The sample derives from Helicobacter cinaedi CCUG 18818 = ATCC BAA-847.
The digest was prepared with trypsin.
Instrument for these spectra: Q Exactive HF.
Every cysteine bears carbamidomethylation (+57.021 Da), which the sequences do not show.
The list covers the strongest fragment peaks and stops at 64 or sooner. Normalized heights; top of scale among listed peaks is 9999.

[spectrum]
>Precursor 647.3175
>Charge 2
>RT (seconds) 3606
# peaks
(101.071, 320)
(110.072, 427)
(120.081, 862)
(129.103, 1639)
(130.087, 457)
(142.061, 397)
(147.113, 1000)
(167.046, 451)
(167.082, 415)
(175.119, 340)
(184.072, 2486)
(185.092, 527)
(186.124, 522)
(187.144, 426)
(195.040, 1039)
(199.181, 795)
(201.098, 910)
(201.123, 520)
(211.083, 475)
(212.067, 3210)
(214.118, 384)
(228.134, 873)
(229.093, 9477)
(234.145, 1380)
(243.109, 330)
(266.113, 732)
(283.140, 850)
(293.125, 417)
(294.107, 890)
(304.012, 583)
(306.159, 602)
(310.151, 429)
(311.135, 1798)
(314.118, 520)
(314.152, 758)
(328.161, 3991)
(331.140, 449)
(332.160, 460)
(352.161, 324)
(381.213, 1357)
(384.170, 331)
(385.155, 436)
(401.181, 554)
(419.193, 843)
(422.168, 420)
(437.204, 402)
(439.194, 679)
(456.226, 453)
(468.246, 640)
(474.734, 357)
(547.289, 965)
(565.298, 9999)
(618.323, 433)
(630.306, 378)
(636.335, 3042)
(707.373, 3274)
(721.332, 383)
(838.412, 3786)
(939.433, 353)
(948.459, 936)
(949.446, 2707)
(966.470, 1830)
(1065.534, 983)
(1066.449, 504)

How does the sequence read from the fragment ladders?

The precursor has m/z 647.3175 and charge 2+, which gives a neutral mass of 1292.620 Da.

y ions, from the C-terminus, starting at water plus a proton (19.018):
y1 147.113: +128.095 = K
y2 234.145: +87.032 = S
y3 381.213: +147.068 = F
y4 468.246: +87.033 = S
y5 565.298: +97.052 = P
y6 636.335: +71.037 = A
y7 707.373: +71.038 = A
y8 838.412: +131.039 = M
y9 966.470: +128.058 = Q
y10 1065.534: +99.064 = V
The gap from the last y ion to the whole peptide (MH+) is 228.09, which corresponds to a gap that may be D + L/I, or E + V, or M + P, or N + N (this step gives no order)

b ladder (N-terminus first), start = proton (1.007):
b2 229.093: +228.086 = a gap that may be M + P, or N + N (this step gives no order)
b3 328.161: +99.068 = V

Putting the steps together: (228.086 Da)VQMAAPSFSK. This is not a full sequence.

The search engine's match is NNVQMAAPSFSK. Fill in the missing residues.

228.086: NN, 228.086 by calculation
The whole peptide comes to 1292.618 Da, against 1292.620 measured.

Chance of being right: 0.99
Fragment annotation:
immonium Q	101.071
immonium F	120.081
y(1)-H2O	129.103
y(1)-NH3	130.087
y(1)	147.113
int(PS-H2O)	167.082
int(PS)	185.092
int(NV-CO)	186.124
a(2)	201.098
b(2)-H2O	211.083
b(2)-NH3	212.067
int(NV)	214.118
int(VQ)	228.134
b(2)	229.093
y(2)	234.145
b(3)-H2O	310.151
b(3)-NH3	311.135
int(PSF-H2O)	314.152
b(3)	328.161
int(PSF)	332.160
y(3)	381.213
int(PSFS)	419.193
b(4)-NH3	439.194
y(4)	468.246
y(9)-H2O^2	474.734
y(5)-H2O	547.289
y(5)	565.298
y(6)-H2O	618.323
y(6)	636.335
y(7)	707.373
y(8)	838.412
y(9)-H2O	948.459
y(9)-NH3	949.446
y(9)	966.470
y(10)	1065.534